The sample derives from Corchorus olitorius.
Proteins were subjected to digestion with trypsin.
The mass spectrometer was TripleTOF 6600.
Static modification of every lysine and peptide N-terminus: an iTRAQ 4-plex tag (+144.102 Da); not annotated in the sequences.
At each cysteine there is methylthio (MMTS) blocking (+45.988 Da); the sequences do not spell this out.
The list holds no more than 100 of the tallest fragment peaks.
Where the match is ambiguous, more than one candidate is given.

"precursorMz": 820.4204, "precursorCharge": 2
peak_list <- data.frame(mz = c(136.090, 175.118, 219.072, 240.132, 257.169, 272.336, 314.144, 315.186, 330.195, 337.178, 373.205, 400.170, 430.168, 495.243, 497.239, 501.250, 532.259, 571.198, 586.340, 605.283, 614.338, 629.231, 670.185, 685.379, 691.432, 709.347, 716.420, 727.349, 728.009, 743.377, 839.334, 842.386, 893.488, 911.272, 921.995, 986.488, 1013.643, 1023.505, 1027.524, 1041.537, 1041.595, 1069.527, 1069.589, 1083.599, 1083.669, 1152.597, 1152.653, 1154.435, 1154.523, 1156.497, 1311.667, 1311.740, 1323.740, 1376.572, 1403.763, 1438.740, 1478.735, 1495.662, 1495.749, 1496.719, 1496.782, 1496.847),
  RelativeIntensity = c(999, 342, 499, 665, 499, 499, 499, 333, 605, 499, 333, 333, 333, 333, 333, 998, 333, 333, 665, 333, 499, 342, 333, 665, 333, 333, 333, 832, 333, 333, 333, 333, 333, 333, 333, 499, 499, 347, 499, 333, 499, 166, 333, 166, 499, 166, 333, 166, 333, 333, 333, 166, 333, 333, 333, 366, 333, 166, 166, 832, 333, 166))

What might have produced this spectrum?
GAGGGGLALDQFGYGR
Probability: 99%

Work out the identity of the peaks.
175.12 y1, 330.20 b3, 501.25 b6, 586.34 a7, 614.34 b7, 685.38 b8, 727.35 y6, 842.39 y7, 1023.51 b11-H2O, 1041.54 b11, 1438.74 y15

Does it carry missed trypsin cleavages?
No, none.

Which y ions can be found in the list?
y1, y6, y7 and y15.

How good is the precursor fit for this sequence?
theoretical_mz=820.4191; error=+1.6 ppm.